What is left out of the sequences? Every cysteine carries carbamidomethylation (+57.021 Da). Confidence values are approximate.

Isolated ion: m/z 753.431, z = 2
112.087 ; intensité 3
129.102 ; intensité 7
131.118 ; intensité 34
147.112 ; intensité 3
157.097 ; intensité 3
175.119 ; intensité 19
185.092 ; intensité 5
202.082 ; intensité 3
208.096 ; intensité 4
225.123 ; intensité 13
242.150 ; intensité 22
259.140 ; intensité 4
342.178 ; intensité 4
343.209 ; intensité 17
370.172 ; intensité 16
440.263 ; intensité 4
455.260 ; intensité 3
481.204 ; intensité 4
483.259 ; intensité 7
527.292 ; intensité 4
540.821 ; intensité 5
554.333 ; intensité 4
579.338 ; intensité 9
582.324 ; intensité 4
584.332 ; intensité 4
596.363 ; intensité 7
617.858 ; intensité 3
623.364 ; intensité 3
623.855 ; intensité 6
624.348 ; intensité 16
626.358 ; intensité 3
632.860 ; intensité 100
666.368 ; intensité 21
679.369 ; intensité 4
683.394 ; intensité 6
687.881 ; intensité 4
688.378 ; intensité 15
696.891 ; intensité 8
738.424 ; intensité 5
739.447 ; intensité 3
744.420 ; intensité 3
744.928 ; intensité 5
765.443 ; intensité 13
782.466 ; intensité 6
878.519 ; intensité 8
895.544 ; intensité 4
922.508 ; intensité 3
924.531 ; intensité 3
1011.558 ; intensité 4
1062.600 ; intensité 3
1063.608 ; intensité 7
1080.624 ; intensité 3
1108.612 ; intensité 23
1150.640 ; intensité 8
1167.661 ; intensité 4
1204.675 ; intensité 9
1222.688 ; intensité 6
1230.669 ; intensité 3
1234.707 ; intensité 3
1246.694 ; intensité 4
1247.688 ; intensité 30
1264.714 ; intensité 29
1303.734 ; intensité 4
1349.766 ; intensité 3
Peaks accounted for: 112.087 [imm R-NH3] | 157.097 [internal PS-CO] | 175.119 [y1] | 185.092 [internal PS] | 225.123 [b2-NH3] | 242.150 [b2] | 343.209 [y3] | 370.172 [internal QPSG] | 440.263 [internal VSPR] | 455.260 [a5] | 483.259 [b5] | 540.821 [y10^2] | 579.338 [y5-NH3] | 582.324 [b11^2] | 584.332 [y11^2] | 596.363 [y5] | 623.855 [y12-H2O^2] | 624.348 [y12-NH3^2] | 632.860 [y12^2] | 666.368 [b13^2] | 683.394 [y6] | 687.881 [y13-H2O^2] | 688.378 [y13-NH3^2] | 696.891 [y13^2] | 744.420 [parent-H2O^2] | 744.928 [parent-NH3^2] | 765.443 [y7-NH3] | 782.466 [y7] | 878.519 [y8-NH3] | 895.544 [y8] | 1062.600 [y10-H2O] | 1063.608 [y10-NH3] | 1080.624 [y10] | 1150.640 [y11-NH3] | 1167.661 [y11] | 1246.694 [y12-H2O] | 1247.688 [y12-NH3] | 1264.714 [y12]
Sequence: LQPSGQLVSPRPAR
Confidence in the match: 0.99
Close rivals: none close
Mods: none
Backbone bonds with an ion: 11 of 13
Measured neutral mass: 1504.847 Da

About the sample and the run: The technique used to fragment the peptides was HCD. Material: synthetic peptides.